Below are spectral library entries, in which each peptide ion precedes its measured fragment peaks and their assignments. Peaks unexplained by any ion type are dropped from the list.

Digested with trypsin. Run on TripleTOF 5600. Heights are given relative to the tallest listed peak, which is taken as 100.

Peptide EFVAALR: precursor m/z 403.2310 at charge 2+
120.081:42(F immonium) 143.117:12(int(VA-CO)) 158.093:12(y1-NH3)
171.113:12(int(VA)) 175.115:13(y1) 242.149:12(int(VAA))
249.124:41(a2) 259.104:13(b2-H2O) 265.172:6(y5^2)
271.177:27(y2-NH3) 277.121:9(b2) 288.205:15(y2)
342.211:14(y3-NH3) 358.178:12(b3-H2O) 359.243:45(y3)
413.266:7(y4-NH3) 429.211:7(b4-H2O) 430.277:100(y4)
529.341:79(y5) 659.371:3(y6-NH3) 676.429:3(y6)
Posterior probability: 0.99

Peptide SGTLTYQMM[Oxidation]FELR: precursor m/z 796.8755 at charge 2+
175.119:5(y1) 228.094:3(b3-H2O) 246.107:8(b3)
288.199:6(y2) 341.176:3(b4-H2O) 417.242:3(y3)
442.220:6(b5-H2O) 460.248:5(b5) 564.312:4(y4)
567.253:3(y8^2) 605.294:5(b6-H2O) 711.347:5(y5)
724.853:3(y11^2) 751.359:4(b7) 778.391:7(y6-CH4SO)
787.847:4(prec-H2O^2) 842.394:10(y6) 906.445:4(y7-CH4SO)
970.435:9(y7) 1116.495:2(y8-NH3) 1133.523:19(y8)
1170.557:10(y9-CH4SO) 1234.576:20(y9) 1305.543:4(b11)
1347.666:3(y10) 1592.751:100(prec)
Posterior probability: 0.95

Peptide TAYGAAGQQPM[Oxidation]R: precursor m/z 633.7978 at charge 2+
136.078:14(Y immonium) 145.097:4(a2) 173.092:10(b2)
292.128:9(int(AYG)) 336.154:8(b3) 354.176:3(int(QQP))
375.168:7(b4-H2O) 393.174:3(b4) 419.206:26(y3)
446.214:7(b5-H2O) 464.215:8(b5) 466.234:5(y9^2)
483.259:3(y4-CH4SO) 517.242:7(b6-H2O) 535.245:7(b6)
539.246:3(y10-NH3^2) 547.737:9(y10^2) 574.271:4(b7-H2O)
592.278:3(b7) 668.349:17(y6-CH4SO) 675.314:7(y5)
732.346:32(y6) 739.382:17(y7-CH4SO) 803.383:16(y7)
810.418:12(y8-CH4SO) 848.379:9(b9) 867.440:24(y9-CH4SO)
874.401:6(y8) 931.430:20(y9) 945.453:2(b10)
1094.474:4(y10) 1266.588:100(prec)
Posterior probability: 0.99